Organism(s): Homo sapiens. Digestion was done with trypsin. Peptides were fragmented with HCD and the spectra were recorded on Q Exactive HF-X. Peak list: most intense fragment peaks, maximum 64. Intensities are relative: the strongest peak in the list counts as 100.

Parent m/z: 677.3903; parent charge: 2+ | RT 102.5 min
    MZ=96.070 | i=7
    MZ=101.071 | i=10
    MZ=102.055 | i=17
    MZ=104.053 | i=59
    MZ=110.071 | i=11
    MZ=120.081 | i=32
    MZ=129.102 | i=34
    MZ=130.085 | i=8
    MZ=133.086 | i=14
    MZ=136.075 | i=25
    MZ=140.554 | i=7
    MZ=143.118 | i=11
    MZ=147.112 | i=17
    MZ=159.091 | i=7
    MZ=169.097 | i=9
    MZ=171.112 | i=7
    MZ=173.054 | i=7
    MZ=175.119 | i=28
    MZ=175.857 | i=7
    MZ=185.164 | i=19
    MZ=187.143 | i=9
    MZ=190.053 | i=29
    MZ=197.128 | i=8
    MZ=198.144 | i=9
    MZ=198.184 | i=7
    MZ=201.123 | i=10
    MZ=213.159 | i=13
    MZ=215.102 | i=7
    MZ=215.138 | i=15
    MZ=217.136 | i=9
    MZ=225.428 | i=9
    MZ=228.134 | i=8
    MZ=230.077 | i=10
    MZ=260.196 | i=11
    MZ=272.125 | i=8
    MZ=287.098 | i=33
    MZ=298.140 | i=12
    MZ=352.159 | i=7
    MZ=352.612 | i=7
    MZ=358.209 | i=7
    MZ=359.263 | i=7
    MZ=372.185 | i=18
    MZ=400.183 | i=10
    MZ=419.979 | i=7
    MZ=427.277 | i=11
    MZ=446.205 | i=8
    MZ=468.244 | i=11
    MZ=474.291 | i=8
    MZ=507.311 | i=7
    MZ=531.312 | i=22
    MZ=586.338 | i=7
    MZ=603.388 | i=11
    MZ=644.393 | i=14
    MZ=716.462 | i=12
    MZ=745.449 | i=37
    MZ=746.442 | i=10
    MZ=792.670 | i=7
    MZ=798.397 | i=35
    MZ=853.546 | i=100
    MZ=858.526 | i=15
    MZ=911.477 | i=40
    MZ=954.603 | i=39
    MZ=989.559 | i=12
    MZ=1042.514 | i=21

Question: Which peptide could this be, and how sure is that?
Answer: DGGGLTPLELLLR
How sure: 99%

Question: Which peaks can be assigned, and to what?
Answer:
175.12 y1
853.55 y7
427.28 y7(2+)
954.60 y8
173.05 b2
230.08 b3
287.10 b4
400.18 b5
372.19 a5
228.13 internal GGL
102.06 imm. E
Probably mixed in: KGDLSPAELMMLTIGDVIK/3 at m/z 677.70, with y1 147.11, y2 260.20, y3 359.26, y4 474.29, y5 531.31, y6 644.39, y7 745.45, b8 798.40, y8 858.53, b9 911.48